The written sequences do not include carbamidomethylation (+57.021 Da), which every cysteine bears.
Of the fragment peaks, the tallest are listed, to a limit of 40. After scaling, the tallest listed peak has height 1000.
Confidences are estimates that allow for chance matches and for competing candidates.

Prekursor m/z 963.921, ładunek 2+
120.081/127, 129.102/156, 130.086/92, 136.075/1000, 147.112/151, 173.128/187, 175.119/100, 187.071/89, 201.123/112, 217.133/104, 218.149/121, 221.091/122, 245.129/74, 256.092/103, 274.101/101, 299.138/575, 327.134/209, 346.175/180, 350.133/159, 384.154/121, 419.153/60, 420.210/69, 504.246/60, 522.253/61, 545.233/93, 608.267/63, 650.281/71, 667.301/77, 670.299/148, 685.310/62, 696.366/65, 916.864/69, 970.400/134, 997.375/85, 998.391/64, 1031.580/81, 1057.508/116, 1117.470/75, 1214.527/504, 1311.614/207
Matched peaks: 147.11 y1 +K, 218.15 y2 +A, 420.21 y4 +SD, 670.30 y6 +SY, 970.40 y9 +GQD, 1117.47 y10 +F, 1214.53 y11 +P, 327.13 b2 +YY, 384.15 b3 +G, 129.10 y1-H2O, 130.09 y1-NH3, 201.12 y2-NH3, 299.14 a2, 187.07 internal-GE, 217.13 internal-PF-CO, 221.09 internal-YG, 245.13 internal-PF, 256.09 internal-GES-H2O, 274.10 internal-GES, 350.13 internal-YGE, 545.23 internal-PFGQD, 120.08 imm F, 136.08 imm Y
Leading candidate: YYGESLPFGQDSYSDAK (99%)
PTMs: none; Explained intensity: 73%; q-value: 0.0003; Protein: Lysosomal Pro-X carboxypeptidase isoform X1 (prcp, A0ABM3DMQ5); Residues: 130-146; Taxon: Salmo salar; Neutral mass: 1925.827 Da; Stretches of unproven order: E4-L6, G9-D11, S12-Y13, S14-D15

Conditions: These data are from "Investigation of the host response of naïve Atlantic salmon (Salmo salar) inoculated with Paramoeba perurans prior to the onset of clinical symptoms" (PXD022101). Material from Salmo salar was analysed. The protease here was trypsin. Recorded with HCD fragmentation (instrument: Q Exactive).